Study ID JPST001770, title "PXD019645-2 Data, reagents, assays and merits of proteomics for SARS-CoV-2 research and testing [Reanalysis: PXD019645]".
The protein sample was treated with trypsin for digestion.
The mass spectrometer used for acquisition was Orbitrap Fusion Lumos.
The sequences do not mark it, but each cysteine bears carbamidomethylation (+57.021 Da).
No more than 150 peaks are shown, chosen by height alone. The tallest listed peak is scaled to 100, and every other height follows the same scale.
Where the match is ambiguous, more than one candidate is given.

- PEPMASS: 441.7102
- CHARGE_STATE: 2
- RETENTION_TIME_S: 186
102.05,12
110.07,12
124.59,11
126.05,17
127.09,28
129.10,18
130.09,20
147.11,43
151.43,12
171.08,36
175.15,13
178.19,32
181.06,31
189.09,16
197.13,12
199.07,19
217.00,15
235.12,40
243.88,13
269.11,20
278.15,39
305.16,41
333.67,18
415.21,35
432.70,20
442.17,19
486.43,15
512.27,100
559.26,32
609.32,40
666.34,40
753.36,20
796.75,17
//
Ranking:
1. ESGPPHMK [99%]
Chemical formula: C37H59N11O12S
Precursor error: -0.8 ppm
Observed mass: 881.406 Da
Order taken from the database: none
Assignments: a1 = 102.05, immonium H = 110.07, y1-H2O = 129.10, y1-NH3 = 130.09, y1 = 147.11, a2 = 189.09, b2-H2O = 199.07, int PH = 235.12, int HM = 269.11, y2 = 278.15, y5^2+ = 305.16, y6^2+ = 333.67, y3 = 415.21, parent-H2O^2+ = 432.70, y4 = 512.27, y5 = 609.32, y6 = 666.34, y7 = 753.36